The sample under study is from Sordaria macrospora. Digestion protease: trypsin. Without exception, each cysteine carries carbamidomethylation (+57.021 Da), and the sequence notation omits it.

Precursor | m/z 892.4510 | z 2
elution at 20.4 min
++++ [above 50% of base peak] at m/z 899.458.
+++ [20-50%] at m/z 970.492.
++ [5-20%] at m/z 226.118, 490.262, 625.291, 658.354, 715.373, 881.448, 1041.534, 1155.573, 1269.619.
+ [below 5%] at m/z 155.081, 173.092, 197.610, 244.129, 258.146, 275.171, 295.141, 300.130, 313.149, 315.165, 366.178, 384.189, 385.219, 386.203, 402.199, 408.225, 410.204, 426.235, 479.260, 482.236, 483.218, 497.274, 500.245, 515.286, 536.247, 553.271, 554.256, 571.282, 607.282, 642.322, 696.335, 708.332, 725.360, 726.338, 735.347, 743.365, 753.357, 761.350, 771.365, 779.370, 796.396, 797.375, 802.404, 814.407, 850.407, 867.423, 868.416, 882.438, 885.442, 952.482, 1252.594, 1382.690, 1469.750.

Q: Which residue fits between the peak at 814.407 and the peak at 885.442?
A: Gap: 71.035 | Match: alanine (A) | Residue mass: 71.037

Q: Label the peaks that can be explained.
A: 275.171 y2 +QK, 490.262 y4 +SQ, 658.354 y6 +PA, 715.373 y7 +G, 802.404 y8 +S, 899.458 y9 +P, 970.492 y10 +A, 1041.534 y11 +A, 1155.573 y12 +N, 1269.619 y13 +N, 1382.690 y14 +L, 1469.750 y15 +S, 173.092 b2 +AT, 244.129 b3 +A, 315.165 b4 +A, 402.199 b5 +S, 515.286 b6 +L, 743.365 b8 +NN, 814.407 b9 +A, 885.442 b10 +A, 258.146 y2-17, 385.219 y3-18, 386.203 y3-17, 881.448 y9-18, 882.438 y9-17, 952.482 y10-18, 1252.594 y13-17, 155.081 b2-18, 226.118 b3-18, 384.189 b5-18, 497.274 b6-18, 725.360 b8-18, 726.338 b8-17, 796.396 b9-18, 797.375 b9-17, 867.423 b10-18, 868.416 b10-17, 300.130 int NNA, 313.149 int APSG, 410.204 int PSGPA

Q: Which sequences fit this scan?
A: ATAASLNNAAPSGPASQQK - 99%

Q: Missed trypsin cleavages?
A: No.

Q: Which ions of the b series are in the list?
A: b2, b3, b4, b5, b6, b8, b9 and b10.